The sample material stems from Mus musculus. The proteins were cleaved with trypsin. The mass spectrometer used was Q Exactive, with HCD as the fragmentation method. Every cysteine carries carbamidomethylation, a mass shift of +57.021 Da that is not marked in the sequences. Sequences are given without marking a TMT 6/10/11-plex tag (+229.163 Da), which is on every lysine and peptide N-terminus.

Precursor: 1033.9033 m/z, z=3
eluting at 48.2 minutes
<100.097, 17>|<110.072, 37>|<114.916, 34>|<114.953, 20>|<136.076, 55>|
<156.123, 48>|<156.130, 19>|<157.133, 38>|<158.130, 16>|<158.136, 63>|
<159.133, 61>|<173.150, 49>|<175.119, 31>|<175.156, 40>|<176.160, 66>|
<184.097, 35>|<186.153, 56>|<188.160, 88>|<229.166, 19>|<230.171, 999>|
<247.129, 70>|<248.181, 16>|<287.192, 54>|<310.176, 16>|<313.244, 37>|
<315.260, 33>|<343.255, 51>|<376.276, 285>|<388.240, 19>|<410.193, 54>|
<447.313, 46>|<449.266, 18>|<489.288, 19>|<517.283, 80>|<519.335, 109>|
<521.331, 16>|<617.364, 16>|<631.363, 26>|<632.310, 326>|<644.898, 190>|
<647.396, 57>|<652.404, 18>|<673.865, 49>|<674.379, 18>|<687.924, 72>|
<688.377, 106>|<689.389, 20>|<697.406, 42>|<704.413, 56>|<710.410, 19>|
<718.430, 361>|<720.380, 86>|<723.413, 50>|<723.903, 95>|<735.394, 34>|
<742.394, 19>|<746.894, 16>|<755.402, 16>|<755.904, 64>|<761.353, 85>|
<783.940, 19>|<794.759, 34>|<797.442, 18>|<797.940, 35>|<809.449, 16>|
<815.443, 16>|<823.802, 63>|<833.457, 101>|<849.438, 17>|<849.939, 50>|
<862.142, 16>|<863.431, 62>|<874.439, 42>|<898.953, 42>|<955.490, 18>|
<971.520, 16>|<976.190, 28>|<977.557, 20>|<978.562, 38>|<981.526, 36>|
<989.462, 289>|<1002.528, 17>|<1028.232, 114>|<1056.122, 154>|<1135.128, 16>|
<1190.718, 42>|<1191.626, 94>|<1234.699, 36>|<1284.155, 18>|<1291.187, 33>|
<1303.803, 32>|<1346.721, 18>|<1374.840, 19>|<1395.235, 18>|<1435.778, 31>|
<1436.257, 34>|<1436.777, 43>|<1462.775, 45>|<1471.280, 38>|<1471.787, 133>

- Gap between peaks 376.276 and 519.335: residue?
  The gap is 143.059, which matches glutamate (E) with methylation, residue mass 143.058.

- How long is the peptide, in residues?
  It has 19 residues.

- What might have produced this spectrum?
  1. GTEDELDKYSEALKDAQE[Methyl]K - very likely

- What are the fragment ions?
  136.076  immonium Y
230.171  tag ion
287.192  b1
376.276  y1
388.240  b2
489.288  a3
517.283  b3
519.335  y2
521.331  internal KY
632.310  b4
647.396  y3
652.404  y7^2+
673.865  b8^2+
687.924  y8^2+
718.430  y4
755.402  b9^2+
761.353  b5
815.443  y5-18
833.457  y5
863.431  b11^2+
874.439  b6
898.953  b12^2+
955.490  b13^2+
989.462  b7
1028.232  p-17^3+
1056.122  y12^2+
1190.718  y6
1234.699  y15^2+
1291.187  b17^2+
1303.803  y7
1346.721  b8
1374.840  y8

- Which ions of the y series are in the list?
  y1, y2, y3, y4, y5, y6, y7, y8, y12 and y15.

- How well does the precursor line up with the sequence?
  The calculated m/z equals 1033.9004; accordingly, the error equals +2.8 ppm.

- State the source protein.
  Tropomyosin alpha-3 chain (Tpm3, P21107), residues 53 to 71 (not unique: other genes encoding it, 1).